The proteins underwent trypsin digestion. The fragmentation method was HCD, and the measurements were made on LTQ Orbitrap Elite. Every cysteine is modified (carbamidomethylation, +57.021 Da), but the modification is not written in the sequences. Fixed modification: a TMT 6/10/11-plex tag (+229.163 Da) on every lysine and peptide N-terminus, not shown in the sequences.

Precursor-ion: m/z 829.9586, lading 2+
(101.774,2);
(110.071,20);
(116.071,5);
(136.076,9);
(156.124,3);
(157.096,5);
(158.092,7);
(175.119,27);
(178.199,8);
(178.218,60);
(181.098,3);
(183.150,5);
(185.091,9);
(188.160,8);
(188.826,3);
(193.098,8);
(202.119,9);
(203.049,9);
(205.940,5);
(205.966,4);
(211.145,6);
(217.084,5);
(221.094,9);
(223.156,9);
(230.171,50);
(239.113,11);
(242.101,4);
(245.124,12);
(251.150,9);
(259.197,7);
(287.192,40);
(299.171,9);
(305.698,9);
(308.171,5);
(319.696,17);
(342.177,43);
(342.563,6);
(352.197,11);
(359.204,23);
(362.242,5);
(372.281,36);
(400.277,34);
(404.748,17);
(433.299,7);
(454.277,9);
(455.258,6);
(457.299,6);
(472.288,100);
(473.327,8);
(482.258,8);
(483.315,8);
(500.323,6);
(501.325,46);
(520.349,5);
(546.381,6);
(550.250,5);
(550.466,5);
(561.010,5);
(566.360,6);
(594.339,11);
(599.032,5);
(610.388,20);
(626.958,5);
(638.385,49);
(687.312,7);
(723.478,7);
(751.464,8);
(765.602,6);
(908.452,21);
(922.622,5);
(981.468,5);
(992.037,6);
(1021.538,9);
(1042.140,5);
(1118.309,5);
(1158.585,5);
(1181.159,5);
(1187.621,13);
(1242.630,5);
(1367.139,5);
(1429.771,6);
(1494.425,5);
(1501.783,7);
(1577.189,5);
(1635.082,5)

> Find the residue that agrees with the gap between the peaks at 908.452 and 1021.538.
The difference is 113.086, which corresponds to leucine or isoleucine (L/I), residue mass 113.084.

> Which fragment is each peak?
imm H (110.07) | imm Y (136.08) | int PS-CO (157.10) | y1-NH3 (158.09) | y1 (175.12) | int LP-CO (183.15) | int PS (185.09) | int GY-CO (193.10) | int LP (211.15) | int TD (217.08) | int GY (221.09) | int HI-CO (223.16) | intact tag (230.17) | int TH (239.11) | y2-NH3 (245.12) | int HI (251.15) | a1 (259.20) | b1 (287.19) | int HIG (308.17) | y3-NH3 (342.18) | int ITH (352.20) | y3 (359.20) | a2 (372.28) | b2 (400.28) | b6++ (404.75) | y4-H2O (454.28) | y4-NH3 (455.26) | y4 (472.29) | a3 (473.33) | b3-H2O (483.32) | b3 (501.33) | a4 (610.39) | b4 (638.39) | b5 (751.46) | y8 (908.45) | y9 (1021.54) | y10 (1158.59) | b9 (1187.62)

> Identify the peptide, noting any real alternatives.
1) GITHIGYTDLPSR, probability 99%

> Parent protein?
NAD(P) transhydrogenase, mitochondrial (Nnt, Q61941), residues 367 to 379.

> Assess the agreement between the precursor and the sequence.
By calculation the m/z is 829.9568, which means an error of +2.2 ppm.

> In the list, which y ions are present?
y1, y3, y4, y8, y9 and y10.

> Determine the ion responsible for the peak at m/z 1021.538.
Assignment for m/z 1021.538: y9, i.e. the last 9 residues (IGYTDLPSR), charge 1+.